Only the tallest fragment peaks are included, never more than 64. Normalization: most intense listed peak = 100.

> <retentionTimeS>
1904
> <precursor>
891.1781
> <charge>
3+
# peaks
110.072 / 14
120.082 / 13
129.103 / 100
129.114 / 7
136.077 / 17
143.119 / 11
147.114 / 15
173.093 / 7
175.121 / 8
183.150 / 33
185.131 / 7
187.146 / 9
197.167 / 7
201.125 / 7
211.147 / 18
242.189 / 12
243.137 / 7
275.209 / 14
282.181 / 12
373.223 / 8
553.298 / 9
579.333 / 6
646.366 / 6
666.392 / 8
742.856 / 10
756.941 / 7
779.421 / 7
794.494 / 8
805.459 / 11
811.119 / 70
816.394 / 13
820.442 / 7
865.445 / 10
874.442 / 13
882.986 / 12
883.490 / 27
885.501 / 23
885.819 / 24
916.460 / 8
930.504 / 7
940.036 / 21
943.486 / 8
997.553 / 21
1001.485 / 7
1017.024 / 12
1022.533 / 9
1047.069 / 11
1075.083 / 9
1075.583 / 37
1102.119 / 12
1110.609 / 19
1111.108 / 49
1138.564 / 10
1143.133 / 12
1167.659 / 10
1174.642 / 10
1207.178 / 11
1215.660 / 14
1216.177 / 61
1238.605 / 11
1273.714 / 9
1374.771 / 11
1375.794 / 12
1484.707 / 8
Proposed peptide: KLPIAGVDLPGVHTVDSLEAAEAIKK
Match confidence: 90%
Formula: C120H203N31O37
Share of listed intensity explained: 31%
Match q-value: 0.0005
From protein: Pyridine nucleotide-disulfide oxidoreductase (C3Y92_14575, A0A4P6HMG7)
Residues: 126-151
Measured neutral mass: 2670.512 Da
Residues whose order the peaks leave open: K1-L2, P3-I4, G6-L9, P10-H13, D16-I24
What each peak is:
147.114	y1+
275.209	y2+
1174.642	y11+
1273.714	y12+
1374.771	y13+
882.986	y17++
1075.083	y21++
1110.609	y22++
242.189	b2+
129.103	y1-H2O+
282.181	b6-NH3++
885.501	prec-NH3+++
110.072	immonium H
1111.108	y22++ isotope

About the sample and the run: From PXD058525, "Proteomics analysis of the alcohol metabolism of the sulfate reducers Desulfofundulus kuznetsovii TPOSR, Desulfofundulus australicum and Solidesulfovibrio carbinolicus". Digestion: trypsin. Spectra from Orbitrap Exploris 480, fragmentation method HCD.